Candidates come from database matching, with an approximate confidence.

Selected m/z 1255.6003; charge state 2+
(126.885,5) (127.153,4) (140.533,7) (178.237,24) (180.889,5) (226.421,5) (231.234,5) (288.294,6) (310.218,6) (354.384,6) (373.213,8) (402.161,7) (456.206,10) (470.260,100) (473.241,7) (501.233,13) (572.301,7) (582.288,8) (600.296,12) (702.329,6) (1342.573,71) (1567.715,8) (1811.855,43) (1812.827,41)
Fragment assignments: y3 +PEK (373.213), y4 +P (470.260), y14 (1567.715), y16 +PF (1811.855), b4 (402.161), b5 +V (501.233), b6 +V (600.296), b6-H2O (582.288), a6 (572.301)
Call: GN(deam)TQVVVPFLTESYSSSQDPPEK (confidence 80%) or GNTQ(deam)VVVPFLTESYSSSQDPPEK (confidence 5%) or something unlisted (confidence 15%)
Observed mass: 2509.186 Da

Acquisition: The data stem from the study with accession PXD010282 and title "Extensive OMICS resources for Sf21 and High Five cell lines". Species in the dataset: Spodoptera frugiperda and Trichoplusia ni. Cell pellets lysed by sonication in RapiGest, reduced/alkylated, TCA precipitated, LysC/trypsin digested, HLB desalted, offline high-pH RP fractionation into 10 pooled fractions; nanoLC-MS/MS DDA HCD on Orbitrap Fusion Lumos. Conditions of this sample: strain: High Five; material: cells; extract: tryptic peptides, high pH reversed-phase prefractionated; method: MaxQuant Andromeda peak list, HCD FTMS. The proteins were cleaved with trypsin. Note that fragments of known charge are reported as if singly charged.